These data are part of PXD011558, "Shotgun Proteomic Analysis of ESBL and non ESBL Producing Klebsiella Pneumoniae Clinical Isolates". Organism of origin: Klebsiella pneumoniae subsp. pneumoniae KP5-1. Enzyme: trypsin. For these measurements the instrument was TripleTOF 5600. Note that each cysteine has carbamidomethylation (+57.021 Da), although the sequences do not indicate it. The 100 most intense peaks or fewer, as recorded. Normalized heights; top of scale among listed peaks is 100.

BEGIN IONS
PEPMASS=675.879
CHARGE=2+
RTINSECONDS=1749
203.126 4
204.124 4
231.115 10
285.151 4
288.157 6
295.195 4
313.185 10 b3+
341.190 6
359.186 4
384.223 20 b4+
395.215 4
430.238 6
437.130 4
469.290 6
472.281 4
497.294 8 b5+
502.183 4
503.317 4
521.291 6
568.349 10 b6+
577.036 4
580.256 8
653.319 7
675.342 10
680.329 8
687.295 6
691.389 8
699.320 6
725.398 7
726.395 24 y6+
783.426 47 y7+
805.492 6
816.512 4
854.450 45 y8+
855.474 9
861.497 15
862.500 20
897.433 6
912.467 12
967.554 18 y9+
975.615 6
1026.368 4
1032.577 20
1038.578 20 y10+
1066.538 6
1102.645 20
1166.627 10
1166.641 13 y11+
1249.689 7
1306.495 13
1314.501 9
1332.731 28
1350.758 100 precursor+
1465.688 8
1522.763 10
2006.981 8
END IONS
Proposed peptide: ALQAIAGPFGHIR
ID confidence: very strong, 99%
Chemical formula: C62H99N19O15 | Backbone bonds with an ion: 6 of 12 | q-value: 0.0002 | Observed mass: 1349.743 Da | Stretches of unproven order: A1-L2, P8-R13